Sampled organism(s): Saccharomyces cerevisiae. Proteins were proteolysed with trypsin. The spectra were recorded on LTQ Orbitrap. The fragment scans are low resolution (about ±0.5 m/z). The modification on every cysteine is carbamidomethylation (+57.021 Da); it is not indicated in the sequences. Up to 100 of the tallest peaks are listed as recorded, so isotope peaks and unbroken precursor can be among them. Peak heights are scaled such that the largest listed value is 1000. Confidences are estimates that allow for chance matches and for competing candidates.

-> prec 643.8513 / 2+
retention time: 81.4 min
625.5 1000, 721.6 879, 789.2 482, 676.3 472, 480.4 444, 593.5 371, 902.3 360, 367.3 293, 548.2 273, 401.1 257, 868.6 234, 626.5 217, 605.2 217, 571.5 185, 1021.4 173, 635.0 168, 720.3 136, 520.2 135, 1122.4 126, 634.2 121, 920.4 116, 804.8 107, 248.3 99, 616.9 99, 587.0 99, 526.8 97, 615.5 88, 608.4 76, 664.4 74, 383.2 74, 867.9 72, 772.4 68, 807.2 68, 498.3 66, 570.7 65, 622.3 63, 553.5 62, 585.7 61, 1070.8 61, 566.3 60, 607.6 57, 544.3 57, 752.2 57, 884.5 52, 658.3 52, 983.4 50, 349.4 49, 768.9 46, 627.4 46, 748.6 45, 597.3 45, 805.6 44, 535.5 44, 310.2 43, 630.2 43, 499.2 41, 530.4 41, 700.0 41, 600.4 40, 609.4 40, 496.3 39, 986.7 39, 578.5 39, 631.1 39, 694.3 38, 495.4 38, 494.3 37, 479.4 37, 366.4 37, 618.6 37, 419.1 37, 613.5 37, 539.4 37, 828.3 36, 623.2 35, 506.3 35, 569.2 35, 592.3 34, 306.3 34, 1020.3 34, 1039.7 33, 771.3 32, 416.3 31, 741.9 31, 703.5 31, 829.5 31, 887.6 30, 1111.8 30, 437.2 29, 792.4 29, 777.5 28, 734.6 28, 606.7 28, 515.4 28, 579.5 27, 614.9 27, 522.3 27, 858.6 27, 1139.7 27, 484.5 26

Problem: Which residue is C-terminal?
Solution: The residue is lysine (K).

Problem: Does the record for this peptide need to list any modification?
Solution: Yes, it bears a heavy SILAC label on K12.

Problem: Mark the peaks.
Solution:
- y_3, 367.3
- b_4-H2O, 401.1
- y_4, 480.4
- b_5-H2O, 548.2
- b_5, 566.3
- y_5, 593.5
- b_6-H2O, 605.2
- precursor-H2O^2, 635.0
- b_7-H2O, 676.3
- b_7, 694.3
- y_7, 721.6
- y_8, 868.6
- b_9, 920.4
- y_11-H2O, 1139.7

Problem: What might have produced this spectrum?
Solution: ESSDFGAIILTK(+6) (confidence 0.99)

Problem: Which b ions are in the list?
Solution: b5, b7 and b9.